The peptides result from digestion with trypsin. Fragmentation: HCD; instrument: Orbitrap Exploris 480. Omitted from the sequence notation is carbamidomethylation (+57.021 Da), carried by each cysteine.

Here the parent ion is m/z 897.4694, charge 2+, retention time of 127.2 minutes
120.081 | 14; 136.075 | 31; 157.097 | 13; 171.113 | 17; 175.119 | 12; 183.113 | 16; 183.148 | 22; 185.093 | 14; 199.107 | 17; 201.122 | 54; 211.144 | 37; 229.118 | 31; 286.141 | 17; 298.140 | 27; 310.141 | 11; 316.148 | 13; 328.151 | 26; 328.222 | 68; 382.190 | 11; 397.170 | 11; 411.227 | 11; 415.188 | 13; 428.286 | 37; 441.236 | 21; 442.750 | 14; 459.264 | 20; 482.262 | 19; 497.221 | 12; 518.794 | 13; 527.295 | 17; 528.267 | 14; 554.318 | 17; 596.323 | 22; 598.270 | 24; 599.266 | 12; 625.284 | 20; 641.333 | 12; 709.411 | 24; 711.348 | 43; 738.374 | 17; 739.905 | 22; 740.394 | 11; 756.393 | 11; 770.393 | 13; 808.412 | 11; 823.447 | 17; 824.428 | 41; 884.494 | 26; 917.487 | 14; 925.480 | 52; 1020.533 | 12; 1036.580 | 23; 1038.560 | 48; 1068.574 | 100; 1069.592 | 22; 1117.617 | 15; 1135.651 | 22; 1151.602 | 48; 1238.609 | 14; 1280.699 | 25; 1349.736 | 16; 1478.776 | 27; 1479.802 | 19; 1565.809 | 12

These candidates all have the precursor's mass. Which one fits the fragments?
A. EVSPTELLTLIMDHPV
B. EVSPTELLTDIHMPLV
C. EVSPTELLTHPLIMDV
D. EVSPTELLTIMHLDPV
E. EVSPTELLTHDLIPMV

(B)

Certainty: 99%
Ions assigned:
328.22,y3
201.12,a2
925.48,y8
1038.56,y9
824.43,y7
229.12,b2
298.14,b3-H2O
1478.78,y13
328.15,internal PTE
1280.70,y11
709.41,y6
596.32,y5
739.91,y13^2
441.24,internal PTEL
625.28,b6-H2O
459.26,y4
554.32,internal PTELL
738.37,b7-H2O
286.14,internal SPT
316.15,b3
1565.81,y14
310.14,internal PTE-H2O
382.19,internal IHM